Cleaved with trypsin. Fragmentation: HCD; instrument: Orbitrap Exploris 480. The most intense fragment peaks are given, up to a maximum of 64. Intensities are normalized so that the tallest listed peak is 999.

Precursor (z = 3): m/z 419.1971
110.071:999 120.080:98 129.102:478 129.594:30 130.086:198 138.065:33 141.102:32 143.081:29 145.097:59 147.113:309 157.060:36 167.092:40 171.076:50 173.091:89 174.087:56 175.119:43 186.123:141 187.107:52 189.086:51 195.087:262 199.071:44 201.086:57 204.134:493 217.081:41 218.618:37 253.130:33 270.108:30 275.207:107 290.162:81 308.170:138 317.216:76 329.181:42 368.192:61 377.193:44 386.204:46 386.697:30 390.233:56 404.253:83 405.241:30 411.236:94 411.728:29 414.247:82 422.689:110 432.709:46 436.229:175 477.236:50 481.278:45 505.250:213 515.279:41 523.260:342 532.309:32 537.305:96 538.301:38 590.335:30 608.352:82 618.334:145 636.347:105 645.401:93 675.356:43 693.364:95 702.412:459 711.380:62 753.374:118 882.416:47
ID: NSTAESEFDKK (secure)
Mods: none
Formula: C52H82N14O22
Precursor error: -2.7 ppm
Matched intensity: 25%
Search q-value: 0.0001
Observed mass: 1254.569 Da
Order not fixed by the main ion series: N1-T3, S6-E7
Fragment assignments:
120.080,imm(F)
129.102,y1-H2O
129.594,y2-NH3 2+
130.086,y1-NH3
147.113,y1
174.087,a2
187.107,y3-NH3 2+
275.207,y2
368.192,y6-H2O 2+
377.193,y6 2+
390.233,y3
432.709,y7-H2O 2+
477.236,y8 2+
537.305,y4
753.374,y6
882.416,y7